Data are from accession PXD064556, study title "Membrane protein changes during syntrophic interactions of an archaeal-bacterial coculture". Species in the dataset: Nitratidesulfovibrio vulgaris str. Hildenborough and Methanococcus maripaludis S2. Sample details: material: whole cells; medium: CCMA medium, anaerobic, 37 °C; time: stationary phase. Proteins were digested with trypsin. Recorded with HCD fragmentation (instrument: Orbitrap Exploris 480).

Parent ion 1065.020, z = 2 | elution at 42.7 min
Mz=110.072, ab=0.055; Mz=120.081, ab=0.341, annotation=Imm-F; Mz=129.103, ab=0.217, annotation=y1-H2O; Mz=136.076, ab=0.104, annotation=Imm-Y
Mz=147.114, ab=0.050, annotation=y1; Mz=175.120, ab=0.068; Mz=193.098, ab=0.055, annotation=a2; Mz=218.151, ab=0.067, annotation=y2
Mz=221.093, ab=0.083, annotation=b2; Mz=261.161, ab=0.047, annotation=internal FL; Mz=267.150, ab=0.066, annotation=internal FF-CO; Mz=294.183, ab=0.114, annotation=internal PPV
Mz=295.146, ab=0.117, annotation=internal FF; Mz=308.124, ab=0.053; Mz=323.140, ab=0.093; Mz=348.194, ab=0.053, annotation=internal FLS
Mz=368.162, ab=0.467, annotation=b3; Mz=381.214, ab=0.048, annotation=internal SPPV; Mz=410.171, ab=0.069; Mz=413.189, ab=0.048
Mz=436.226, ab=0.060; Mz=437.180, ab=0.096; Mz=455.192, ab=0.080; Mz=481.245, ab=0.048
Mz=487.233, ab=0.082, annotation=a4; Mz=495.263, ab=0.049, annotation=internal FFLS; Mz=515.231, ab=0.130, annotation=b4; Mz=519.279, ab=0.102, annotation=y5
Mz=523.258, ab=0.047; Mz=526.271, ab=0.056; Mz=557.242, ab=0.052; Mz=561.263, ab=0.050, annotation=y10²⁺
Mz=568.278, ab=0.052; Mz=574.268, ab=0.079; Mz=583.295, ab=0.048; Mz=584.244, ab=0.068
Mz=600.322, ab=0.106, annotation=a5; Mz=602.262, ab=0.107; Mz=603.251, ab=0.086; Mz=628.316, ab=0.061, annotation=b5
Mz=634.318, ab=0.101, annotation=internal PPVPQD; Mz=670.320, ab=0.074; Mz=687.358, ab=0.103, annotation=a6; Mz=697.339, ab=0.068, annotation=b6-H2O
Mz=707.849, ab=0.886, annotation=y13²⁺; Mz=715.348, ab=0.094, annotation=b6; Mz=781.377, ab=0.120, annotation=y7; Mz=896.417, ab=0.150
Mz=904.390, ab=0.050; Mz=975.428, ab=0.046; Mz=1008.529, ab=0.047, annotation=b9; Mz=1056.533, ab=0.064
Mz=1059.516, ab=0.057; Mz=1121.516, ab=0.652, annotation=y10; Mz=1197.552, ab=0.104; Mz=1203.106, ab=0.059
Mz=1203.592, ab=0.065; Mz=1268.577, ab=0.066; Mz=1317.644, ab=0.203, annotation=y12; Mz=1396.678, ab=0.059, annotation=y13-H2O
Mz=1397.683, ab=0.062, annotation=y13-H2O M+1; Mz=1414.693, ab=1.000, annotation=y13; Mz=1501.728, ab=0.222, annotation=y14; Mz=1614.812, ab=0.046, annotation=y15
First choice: GYFFLSPPVPQDFDTAEAK (prob. 0.99)
PTMs: none | Theoretical neutral mass: 2128.0153 Da | Intensity explained: 75% | Backbone bonds with an ion: 11 of 18 | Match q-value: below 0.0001 | Neutral mass: 2128.025 Da